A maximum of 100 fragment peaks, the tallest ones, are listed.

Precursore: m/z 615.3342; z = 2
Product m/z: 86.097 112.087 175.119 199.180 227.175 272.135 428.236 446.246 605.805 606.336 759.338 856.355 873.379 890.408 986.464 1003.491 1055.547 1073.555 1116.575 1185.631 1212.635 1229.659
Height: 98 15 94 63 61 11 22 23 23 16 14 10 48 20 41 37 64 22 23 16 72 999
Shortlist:
1. LLINNTDRDR - 99%
Mods: none
Molecular formula: C50H88N18O18
Share of listed intensity explained: 91%
Cleavages seen: 5 of 9
Protein match: Putative adhesin (NCAV_1344, A0A2K5AS86)
Position in protein: 897-906
Termini: one end was not made by the enzyme
Peak labels: 86.10 = imm L/I, 112.09 = imm R-NH3, 175.12 = y1, 199.18 = a2, 227.18 = b2, 272.14 = y2-H2O, 428.24 = y3-H2O, 446.25 = y3, 759.34 = y6-NH3, 873.38 = y7-NH3, 890.41 = y7, 986.46 = y8-NH3, 1003.49 = y8, 1055.55 = b9, 1116.58 = y9, 1229.66 = precursor

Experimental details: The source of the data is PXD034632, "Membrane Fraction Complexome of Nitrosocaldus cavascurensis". Species: Candidatus Nitrosocaldus cavascurensis. Recorded for this sample: material: cell membrane fraction; medium: freshwater medium with 1 mM ammonium chloride and 1 mM pyruvate; setting: bioreactor batch culture at 68 °C, pH 7.0; extract: n-dodecyl-beta-D-maltoside solubilized membrane proteins, blue-native PAGE gel bands. Proteins were cut into peptides with trypsin. Spectrometer: Q Exactive HF. Fragments with a clear isotope pattern were recalculated as singly charged ions.